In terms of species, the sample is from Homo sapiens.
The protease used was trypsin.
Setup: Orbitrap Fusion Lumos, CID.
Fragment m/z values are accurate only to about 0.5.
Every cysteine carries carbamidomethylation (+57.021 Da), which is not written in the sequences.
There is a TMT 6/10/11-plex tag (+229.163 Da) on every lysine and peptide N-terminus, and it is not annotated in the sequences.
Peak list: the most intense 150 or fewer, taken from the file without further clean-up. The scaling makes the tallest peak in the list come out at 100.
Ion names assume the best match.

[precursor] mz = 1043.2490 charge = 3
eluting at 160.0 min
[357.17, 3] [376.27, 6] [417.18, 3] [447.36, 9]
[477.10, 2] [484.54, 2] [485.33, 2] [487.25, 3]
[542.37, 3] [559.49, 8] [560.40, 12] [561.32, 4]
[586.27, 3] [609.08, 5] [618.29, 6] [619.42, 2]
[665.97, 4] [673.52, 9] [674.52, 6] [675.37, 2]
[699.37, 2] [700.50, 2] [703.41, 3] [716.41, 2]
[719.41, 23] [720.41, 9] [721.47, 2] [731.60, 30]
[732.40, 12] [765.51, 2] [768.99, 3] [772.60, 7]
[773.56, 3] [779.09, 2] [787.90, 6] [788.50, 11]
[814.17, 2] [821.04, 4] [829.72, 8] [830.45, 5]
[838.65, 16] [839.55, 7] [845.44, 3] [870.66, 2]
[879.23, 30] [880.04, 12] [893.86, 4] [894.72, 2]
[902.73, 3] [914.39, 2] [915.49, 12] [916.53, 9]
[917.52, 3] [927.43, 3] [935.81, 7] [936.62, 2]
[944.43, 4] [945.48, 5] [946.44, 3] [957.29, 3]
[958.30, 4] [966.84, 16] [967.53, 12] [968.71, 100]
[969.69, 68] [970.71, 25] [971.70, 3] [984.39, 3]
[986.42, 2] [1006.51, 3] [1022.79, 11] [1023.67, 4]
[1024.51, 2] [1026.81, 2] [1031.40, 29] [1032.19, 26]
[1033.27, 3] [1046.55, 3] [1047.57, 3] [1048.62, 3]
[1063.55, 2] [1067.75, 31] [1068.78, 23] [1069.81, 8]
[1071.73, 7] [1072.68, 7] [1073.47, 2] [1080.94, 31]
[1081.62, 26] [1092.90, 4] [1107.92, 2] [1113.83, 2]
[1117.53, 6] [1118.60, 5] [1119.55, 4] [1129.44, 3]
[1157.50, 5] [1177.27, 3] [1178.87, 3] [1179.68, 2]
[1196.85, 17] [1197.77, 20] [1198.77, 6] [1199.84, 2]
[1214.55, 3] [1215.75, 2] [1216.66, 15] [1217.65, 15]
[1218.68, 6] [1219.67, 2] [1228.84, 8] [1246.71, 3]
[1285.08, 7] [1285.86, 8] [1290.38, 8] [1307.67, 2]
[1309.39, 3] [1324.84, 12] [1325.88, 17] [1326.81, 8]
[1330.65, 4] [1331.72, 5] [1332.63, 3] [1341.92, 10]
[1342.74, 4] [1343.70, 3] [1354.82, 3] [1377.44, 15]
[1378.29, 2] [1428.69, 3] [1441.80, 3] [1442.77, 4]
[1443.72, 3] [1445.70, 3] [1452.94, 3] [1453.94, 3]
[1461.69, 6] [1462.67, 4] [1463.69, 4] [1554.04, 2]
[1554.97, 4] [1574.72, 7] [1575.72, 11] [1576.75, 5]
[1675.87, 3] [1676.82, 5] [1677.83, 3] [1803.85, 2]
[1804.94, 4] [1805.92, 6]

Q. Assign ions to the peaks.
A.
  376.27 y1 +K
  447.36 y2 +A
  560.40 y3 +L
  673.52 y4 +I
  772.60 y5 +V
  968.71 y7 +PV
  1067.75 y8 +V
  1196.85 y9 +E
  1324.84 y10 +Q
  1452.94 y11 +Q
  1554.04 y12 +T
  618.29 b3 +DCL
  719.41 b4 +T
  915.49 b6 +PV
  1046.55 b7 +M
  1117.53 b8 +A
  559.49 b8²⁺
  1216.66 b9 +V
  1330.65 b10 +N
  1461.69 b11 +M
  731.60 b11²⁺
  1675.87 b13 +LT
  838.65 b13²⁺
  1803.85 b14 +Q
  966.84 b15²⁺ +Q
  1031.40 b16²⁺ +E
  1080.94 b17²⁺ +V
  487.25 b2-H2O
  561.32 y3 M+1
  619.42 b3 M+1
  720.41 b4 M+1
  773.56 y5 M+1
  969.69 y7 M+1
  1068.78 y8 M+1
  1453.94 y11 M+1
  1462.67 b11 M+1

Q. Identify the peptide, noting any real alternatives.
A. DCLTPVMAVNMLTQQEVPVVILAK
ID confidence: 99%

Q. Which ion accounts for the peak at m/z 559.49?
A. m/z 559.49 corresponds to b8²⁺, i.e. the first 8 residues (DCLTPVMA), charge 2+.

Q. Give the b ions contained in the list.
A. b3, b4, b6, b7, b8, b9, b10, b11, b13, b14, b15, b16 and b17.

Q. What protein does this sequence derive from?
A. Leucine--tRNA ligase, mitochondrial (LARS2, Q15031), residues 340 to 363.

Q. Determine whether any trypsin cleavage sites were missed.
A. No site was missed.